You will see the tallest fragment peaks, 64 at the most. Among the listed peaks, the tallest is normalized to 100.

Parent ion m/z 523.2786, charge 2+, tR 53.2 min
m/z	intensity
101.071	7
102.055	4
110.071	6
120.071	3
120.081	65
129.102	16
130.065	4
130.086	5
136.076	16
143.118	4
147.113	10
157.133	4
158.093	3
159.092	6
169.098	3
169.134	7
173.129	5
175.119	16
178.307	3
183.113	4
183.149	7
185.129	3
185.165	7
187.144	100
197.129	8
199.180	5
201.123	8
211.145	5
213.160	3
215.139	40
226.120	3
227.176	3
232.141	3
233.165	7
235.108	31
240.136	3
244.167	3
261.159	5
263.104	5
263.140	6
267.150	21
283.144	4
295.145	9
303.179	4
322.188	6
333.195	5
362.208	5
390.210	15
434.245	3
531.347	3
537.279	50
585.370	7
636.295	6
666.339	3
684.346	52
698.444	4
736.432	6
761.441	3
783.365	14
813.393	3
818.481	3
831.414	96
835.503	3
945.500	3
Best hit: TLFFFSAGR - confident
Chemical formula: C51H72N12O12; Theoretical neutral mass: 1044.5393 Da; Explained intensity: 69%; Backbone bonds with an ion: 7 of 8
Marked peaks: y1 (175.119), y2 (232.141), y3 (303.179), y4 (390.210), y5 (537.279), y6 (684.346), y7 (831.414), b2 (215.139), b3 (362.208), y1-NH3 (158.093), y6-H2O (666.339), b2-H2O (197.129), a2 (187.144), internal LF-CO (233.165), internal FS (235.108), internal LF (261.159), internal FF-CO (267.150), internal FF (295.145), immonium F (120.081)

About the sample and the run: Proteins were proteolysed with trypsin. Data acquired on Orbitrap Fusion Lumos.